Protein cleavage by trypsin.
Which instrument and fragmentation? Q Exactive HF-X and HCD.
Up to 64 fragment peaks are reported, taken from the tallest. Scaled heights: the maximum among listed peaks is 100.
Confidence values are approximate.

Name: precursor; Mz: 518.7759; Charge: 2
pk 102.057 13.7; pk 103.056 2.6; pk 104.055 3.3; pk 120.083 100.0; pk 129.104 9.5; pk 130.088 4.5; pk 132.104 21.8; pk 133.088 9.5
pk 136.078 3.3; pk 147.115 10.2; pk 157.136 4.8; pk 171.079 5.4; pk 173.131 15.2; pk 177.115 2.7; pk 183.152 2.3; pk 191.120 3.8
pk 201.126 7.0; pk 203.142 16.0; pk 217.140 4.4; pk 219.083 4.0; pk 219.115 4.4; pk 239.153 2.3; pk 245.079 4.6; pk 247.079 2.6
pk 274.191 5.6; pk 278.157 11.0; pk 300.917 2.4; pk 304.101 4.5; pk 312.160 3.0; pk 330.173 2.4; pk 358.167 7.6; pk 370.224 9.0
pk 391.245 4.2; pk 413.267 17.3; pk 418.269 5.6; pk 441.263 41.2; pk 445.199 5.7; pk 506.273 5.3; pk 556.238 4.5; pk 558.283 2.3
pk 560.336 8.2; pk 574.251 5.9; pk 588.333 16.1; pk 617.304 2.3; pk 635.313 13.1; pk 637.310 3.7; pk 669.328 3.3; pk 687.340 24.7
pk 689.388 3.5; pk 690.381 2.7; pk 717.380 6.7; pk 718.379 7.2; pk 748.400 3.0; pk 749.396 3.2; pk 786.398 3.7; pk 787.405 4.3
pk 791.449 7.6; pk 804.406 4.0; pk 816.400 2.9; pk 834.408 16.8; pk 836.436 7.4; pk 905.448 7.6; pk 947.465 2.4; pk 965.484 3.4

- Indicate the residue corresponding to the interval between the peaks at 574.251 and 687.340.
  Taking the difference yields 113.089, in agreement with leucine or isoleucine (L/I), residue mass 113.084.

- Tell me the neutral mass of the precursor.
  That works out to 1035.537 Da: (m/z − 1.00728) × 2.

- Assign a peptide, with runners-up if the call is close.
  1. KGGDDTLFAL: 0.99

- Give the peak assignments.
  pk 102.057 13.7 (none); pk 103.056 2.6 (none); pk 104.055 3.3 (none); pk 120.083 100.0 (immonium F); pk 129.104 9.5 (none); pk 130.088 4.5 (none); pk 132.104 21.8 (y_1); pk 133.088 9.5 (none)
pk 136.078 3.3 (none); pk 147.115 10.2 (none); pk 157.136 4.8 (none); pk 171.079 5.4 (none); pk 173.131 15.2 (none); pk 177.115 2.7 (none); pk 183.152 2.3 (none); pk 191.120 3.8 (none)
pk 201.126 7.0 (none); pk 203.142 16.0 (y_2); pk 217.140 4.4 (none); pk 219.083 4.0 (none); pk 219.115 4.4 (none); pk 239.153 2.3 (none); pk 245.079 4.6 (none); pk 247.079 2.6 (none)
pk 274.191 5.6 (none); pk 278.157 11.0 (none); pk 300.917 2.4 (none); pk 304.101 4.5 (none); pk 312.160 3.0 (internal-DTL-H2O); pk 330.173 2.4 (internal-DTL); pk 358.167 7.6 (none); pk 370.224 9.0 (none)
pk 391.245 4.2 (none); pk 413.267 17.3 (none); pk 418.269 5.6 (none); pk 441.263 41.2 (none); pk 445.199 5.7 (internal-DDTL); pk 506.273 5.3 (none); pk 556.238 4.5 (b_6-H2O); pk 558.283 2.3 (none)
pk 560.336 8.2 (none); pk 574.251 5.9 (b_6); pk 588.333 16.1 (none); pk 617.304 2.3 (none); pk 635.313 13.1 (none); pk 637.310 3.7 (none); pk 669.328 3.3 (b_7-H2O); pk 687.340 24.7 (b_7)
pk 689.388 3.5 (none); pk 690.381 2.7 (none); pk 717.380 6.7 (none); pk 718.379 7.2 (none); pk 748.400 3.0 (none); pk 749.396 3.2 (none); pk 786.398 3.7 (none); pk 787.405 4.3 (none)
pk 791.449 7.6 (none); pk 804.406 4.0 (none); pk 816.400 2.9 (b_8-H2O); pk 834.408 16.8 (b_8); pk 836.436 7.4 (none); pk 905.448 7.6 (b_9); pk 947.465 2.4 (none); pk 965.484 3.4 (none)

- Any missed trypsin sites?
  Missed after K1; count 1.

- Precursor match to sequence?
  Error +13.1 ppm vs. calculated m/z 518.7691.

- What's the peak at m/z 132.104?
  The signal at m/z 132.104 is annotated y_1: the last residue (L), charge 1+.

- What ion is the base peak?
  The peak at m/z 120.083 is immonium F: the immonium ion of phenylalanine.